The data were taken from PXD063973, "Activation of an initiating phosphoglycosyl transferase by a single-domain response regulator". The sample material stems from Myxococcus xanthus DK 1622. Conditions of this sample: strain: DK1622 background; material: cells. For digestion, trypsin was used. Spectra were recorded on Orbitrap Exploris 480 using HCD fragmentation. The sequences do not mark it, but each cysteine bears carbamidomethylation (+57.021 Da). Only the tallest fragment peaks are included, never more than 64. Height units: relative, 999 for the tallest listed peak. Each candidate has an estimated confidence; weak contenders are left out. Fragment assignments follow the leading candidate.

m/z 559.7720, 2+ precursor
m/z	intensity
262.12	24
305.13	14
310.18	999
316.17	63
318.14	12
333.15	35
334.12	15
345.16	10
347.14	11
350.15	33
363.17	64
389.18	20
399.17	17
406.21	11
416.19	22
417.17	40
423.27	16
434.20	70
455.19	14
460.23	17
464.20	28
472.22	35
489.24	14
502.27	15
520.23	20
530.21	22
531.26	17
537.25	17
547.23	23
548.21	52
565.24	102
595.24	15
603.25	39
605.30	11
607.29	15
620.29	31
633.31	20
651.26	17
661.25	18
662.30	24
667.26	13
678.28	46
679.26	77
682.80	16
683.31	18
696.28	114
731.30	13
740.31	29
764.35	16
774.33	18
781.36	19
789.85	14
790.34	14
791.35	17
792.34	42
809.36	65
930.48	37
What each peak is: internal NF at 262.12, y3+ at 310.18, b3-H2O+ at 345.16, internal FAM at 350.15, b3+ at 363.17, a4+ at 406.21, b4-H2O+ at 416.19, b4-NH3+ at 417.17, b4+ at 434.20, internal NFAM at 464.20, a5+ at 537.25, b5-H2O+ at 547.23, b5-NH3+ at 548.21, b5+ at 565.24, b6-H2O+ at 678.28, b6-NH3+ at 679.26, b6+ at 696.28, b7-NH3+ at 792.34, b7+ at 809.36
Putative peptide: TNFAMMIPPP - very strong, 99%
Modified residues: none; Calculated mass: 1117.5300 Da; Intensity explained: 70%; Bond coverage: 5 of 9; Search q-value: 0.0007